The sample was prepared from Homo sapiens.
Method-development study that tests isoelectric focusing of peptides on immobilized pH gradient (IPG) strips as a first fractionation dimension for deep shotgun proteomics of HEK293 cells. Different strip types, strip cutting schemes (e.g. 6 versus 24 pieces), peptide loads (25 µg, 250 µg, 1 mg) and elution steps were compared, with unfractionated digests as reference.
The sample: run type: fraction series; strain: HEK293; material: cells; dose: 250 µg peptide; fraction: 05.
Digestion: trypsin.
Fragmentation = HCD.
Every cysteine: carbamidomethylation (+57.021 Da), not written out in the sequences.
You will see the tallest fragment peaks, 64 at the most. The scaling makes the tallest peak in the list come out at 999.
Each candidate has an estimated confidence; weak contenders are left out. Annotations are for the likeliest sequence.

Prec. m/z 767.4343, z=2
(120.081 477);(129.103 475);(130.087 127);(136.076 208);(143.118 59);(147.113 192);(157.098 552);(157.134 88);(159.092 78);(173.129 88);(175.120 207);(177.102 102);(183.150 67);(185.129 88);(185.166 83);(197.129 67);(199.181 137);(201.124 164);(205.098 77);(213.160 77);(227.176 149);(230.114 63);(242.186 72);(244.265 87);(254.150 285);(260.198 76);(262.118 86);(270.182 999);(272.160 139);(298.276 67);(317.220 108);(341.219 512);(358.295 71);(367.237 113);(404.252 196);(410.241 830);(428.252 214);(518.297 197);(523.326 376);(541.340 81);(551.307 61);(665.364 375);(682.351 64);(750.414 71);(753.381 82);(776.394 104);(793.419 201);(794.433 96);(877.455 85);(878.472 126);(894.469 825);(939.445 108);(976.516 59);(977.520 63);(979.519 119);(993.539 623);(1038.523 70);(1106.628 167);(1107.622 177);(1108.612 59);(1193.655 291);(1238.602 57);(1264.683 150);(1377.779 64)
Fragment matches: 147.11 [y1], 260.20 [y2], 317.22 [y3], 404.25 [y4], 518.30 [y5], 665.36 [y6], 793.42 [y7], 894.47 [y8], 993.54 [y9], 1106.63 [y10], 1193.66 [y11], 1264.68 [y12], 1377.78 [y13], 157.10 [b1], 270.18 [b2], 341.22 [b3], 428.25 [b4], 541.34 [b5], 130.09 [y1-NH3], 776.39 [y7-NH3], 976.52 [y9-NH3], 410.24 [b4-H2O], 523.33 [b5-H2O], 129.10 [a1], 242.19 [a2], 157.13 [LA-CO internal], 173.13 [SL-CO internal], 185.13 [LA internal], 185.17 [LV-CO internal], 201.12 [SL internal], 213.16 [LV internal], 230.11 [TQ internal], 254.15 [LAS-H2O internal], 262.12 [FN internal], 272.16 [LAS internal], 120.08 [immonium F], 977.52 [y9-NH3 M+1], 1107.62 [y10 M+1]
Leading candidate: (carb)-ILASLVTQFNSGLK (prob. 0.99)
PTMs: carbamylation on the N-terminus
Chemical formula: C69H116N18O21
Precursor mass error: -1.4 ppm
Share of listed intensity explained: 80%
Protein: Symplekin (SYMPK, Q92797)
Taxon: Homo sapiens
Neutral mass: 1532.854 Da
Stretches of unproven order: none